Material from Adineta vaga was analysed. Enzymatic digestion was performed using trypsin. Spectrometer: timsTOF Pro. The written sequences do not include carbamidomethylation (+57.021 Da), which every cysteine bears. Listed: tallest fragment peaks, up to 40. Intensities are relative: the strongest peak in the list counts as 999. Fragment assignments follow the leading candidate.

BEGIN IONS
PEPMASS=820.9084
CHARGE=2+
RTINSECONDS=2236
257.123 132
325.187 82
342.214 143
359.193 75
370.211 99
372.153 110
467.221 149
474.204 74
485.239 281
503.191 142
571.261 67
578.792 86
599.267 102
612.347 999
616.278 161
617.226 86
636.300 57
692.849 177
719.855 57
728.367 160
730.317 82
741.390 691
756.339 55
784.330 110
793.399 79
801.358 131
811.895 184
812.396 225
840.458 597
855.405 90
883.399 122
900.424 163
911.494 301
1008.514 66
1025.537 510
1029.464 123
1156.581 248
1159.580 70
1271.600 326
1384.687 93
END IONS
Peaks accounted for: 359.193 -> y(3) +PDK, 612.347 -> y(5) +PR, 741.390 -> y(6) +E, 840.458 -> y(7) +V, 911.494 -> y(8) +A, 1025.537 -> y(9) +N, 1156.581 -> y(10) +M, 578.792 -> y(10)^2+, 1271.600 -> y(11) +D, 636.300 -> y(11)^2+, 1384.687 -> y(12) +L, 692.849 -> y(12)^2+, 728.367 -> y(13)^2+ +A, 257.123 -> b(4), 370.211 -> b(5) +L, 485.239 -> b(6) +D, 616.278 -> b(7) +M, 730.317 -> b(8) +N, 801.358 -> b(9) +A, 900.424 -> b(10) +V, 1029.464 -> b(11) +E, 1008.514 -> y(9)-NH3, 719.855 -> y(13)-NH3^2+, 467.221 -> b(6)-H2O, 784.330 -> b(9)-NH3, 883.399 -> b(10)-NH3, 342.214 -> a(5), 811.895 -> prec-H2O^2+, 812.396 -> prec-NH3^2+, 474.204 -> int LDMN
Rank 1: GGAALDMNAVEPRPDK
Conf.: secure
Competing matches: none close
Modified residues: none
Elemental formula: C68H113N21O24S
Calculated mass: 1639.7988 Da
Mass error: +2.1 ppm
Share of listed intensity explained: 88%
Neutral mass: 1639.802 Da
Residues the ladder does not order: G1-A3, P12-R13, P14-K16